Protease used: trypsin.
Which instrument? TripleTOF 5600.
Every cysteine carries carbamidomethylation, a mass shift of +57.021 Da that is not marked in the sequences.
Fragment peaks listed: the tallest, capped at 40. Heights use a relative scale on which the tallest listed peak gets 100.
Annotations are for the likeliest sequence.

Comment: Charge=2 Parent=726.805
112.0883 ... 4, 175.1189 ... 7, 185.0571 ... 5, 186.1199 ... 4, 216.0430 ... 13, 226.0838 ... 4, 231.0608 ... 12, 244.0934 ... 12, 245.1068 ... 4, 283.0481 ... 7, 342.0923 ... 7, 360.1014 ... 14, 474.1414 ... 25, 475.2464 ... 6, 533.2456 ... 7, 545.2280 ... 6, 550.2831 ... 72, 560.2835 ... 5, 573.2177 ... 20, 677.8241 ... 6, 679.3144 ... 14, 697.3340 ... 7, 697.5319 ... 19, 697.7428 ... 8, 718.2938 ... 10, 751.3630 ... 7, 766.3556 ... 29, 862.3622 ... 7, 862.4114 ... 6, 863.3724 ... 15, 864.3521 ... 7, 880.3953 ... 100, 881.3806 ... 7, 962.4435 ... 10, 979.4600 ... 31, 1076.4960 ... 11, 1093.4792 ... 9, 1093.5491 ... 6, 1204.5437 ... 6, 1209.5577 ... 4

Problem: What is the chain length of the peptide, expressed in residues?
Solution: Residue count: 12.

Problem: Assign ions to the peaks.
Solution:
175.1189 → y(1)+ +R
550.2831 → y(4)+ +PFM
679.3144 → y(5)+ +Q(+0.98)
766.3556 → y(6)+ +S
880.3953 → y(7)+ +N
979.4600 → y(8)+ +V
231.0608 → b(2)+ +DD
360.1014 → b(3)+ +E
474.1414 → b(4)+ +N
573.2177 → b(5)+ +V
533.2456 → y(4)-NH3+
863.3724 → y(7)-NH3+
962.4435 → y(8)-NH3+
1076.4960 → y(9)-NH3+
1204.5437 → y(10)-H2O+
342.0923 → b(3)-H2O+
718.2938 → parent-NH3++
226.0838 → internal EN-H2O
244.0934 → internal EN
112.0883 → immonium R-NH3

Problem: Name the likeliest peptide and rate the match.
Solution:
1) DDENVNSQ(+0.98)PFMR (very high)